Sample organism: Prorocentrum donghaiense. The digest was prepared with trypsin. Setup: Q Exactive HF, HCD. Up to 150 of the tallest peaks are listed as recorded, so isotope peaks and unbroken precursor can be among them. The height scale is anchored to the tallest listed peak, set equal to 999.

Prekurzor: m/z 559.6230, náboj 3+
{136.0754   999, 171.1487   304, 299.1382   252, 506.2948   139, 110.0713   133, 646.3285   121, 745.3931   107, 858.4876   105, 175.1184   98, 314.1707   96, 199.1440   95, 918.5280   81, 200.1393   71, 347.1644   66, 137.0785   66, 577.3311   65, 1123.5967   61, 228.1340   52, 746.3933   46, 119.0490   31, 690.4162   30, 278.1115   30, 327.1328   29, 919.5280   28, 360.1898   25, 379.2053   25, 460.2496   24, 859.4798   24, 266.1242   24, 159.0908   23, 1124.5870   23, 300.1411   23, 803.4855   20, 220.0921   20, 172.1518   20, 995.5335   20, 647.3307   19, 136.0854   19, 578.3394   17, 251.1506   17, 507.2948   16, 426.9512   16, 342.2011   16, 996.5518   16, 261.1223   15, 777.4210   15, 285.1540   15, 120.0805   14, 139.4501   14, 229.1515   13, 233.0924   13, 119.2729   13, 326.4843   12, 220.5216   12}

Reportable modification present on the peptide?
No modifications to list.

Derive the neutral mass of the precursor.
The m/z less the proton mass (1.00728), all multiplied by 3, is 1675.847 Da.

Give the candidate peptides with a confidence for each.
1. YYNLGAHLVWIGDR | almost certain

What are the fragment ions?
110.0713 is imm H; 136.0754 is imm Y; 137.0785 is imm Y 13C; 159.0908 is imm W; 175.1184 is y1+; 200.1393 is internal NL-CO; 228.1340 is internal NL; 251.1506 is internal HL; 266.1242 is internal GAH; 278.1115 is internal YN; 285.1540 is internal NLG; 299.1382 is a2+; 300.1411 is a2+ 13C; 327.1328 is b2+; 347.1644 is y3+; 379.2053 is internal LGAH; 460.2496 is y4+; 646.3285 is y5+; 647.3307 is y5+ 13C; 745.3931 is y6+; 746.3933 is y6+ 13C; 858.4876 is y7+; 995.5335 is y8+; 1123.5967 is y10+